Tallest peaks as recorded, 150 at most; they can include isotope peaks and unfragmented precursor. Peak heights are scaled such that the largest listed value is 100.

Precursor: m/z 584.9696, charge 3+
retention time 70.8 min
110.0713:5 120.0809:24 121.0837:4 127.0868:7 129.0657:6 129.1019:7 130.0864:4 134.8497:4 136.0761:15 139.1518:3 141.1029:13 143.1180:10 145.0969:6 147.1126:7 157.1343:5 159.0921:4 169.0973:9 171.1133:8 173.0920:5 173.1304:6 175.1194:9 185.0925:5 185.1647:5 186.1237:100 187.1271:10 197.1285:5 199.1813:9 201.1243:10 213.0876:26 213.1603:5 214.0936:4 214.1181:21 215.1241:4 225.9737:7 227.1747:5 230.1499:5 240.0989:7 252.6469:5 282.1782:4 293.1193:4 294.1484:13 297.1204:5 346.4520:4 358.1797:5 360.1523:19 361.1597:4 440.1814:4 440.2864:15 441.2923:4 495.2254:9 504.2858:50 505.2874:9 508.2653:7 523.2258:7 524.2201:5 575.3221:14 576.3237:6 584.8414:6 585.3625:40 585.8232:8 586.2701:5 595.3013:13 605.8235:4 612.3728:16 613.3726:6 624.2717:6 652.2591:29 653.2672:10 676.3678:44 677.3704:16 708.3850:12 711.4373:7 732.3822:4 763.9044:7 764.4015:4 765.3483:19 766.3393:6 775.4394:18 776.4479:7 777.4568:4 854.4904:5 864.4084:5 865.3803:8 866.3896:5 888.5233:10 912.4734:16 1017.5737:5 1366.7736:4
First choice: NVPDFYEIVTAPIM(ox)K
Conf.: 0.99
Chemical formula: C81H125N17O24S
Error: +3.7 ppm
Explained intensity: 68%
Precursor neutral mass: 1751.887 Da
Ions assigned: 120.0809 Imm-F, 121.0837 Imm-F iso1, 129.1019 y1-H2O, 130.0864 y1-NH3, 136.0761 Imm-Y, 141.1029 int. AP-CO, 145.0969 int. TA-CO, 147.1126 y1, 169.0973 int. AP, 173.0920 int. TA, 173.1304 int. VT-CO, 185.0925 int. PD-CO, 185.1647 int. IV-CO, 186.1237 a2, 187.1271 a2 iso1, 197.1285 int. VP, 201.1243 int. VT, 213.0876 int. PD, 213.1603 int. IV, 214.0936 int. PD iso1, 214.1181 b2, 215.1241 b2 iso1, 230.1499 y2-CH4SO, 252.6469 y4++, 294.1484 y2, 358.1797 int. PIM(ox), 440.1814 int. FYE, 440.2864 y4-CH4SO, 441.2923 y4-CH4SO iso1, 504.2858 y4, 505.2874 y4 iso1, 575.3221 y5, 576.3237 y5 iso1, 612.3728 y6-CH4SO, 613.3726 y6-CH4SO iso1, 652.2591 int. PDFYE, 653.2672 int. PDFYE iso1, 676.3678 y6, 677.3704 y6 iso1, 711.4373 y7-CH4SO, 765.3483 int. PDFYEI, 775.4394 y7, 776.4479 y7 iso1, 777.4568 y7 iso2, 865.3803 b7, 866.3896 b7 iso1, 888.5233 y8, 1017.5737 y9

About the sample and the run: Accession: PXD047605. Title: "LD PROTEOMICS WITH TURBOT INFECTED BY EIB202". The sample comes from Scophthalmus maximus. Recorded for this sample: material: liver lipid droplets; time: 48 hours post-injection; treatment: PBS injection (control). Digestion of the proteins employed trypsin. The measurements used Q Exactive HF as the mass spectrometer and HCD for fragmentation.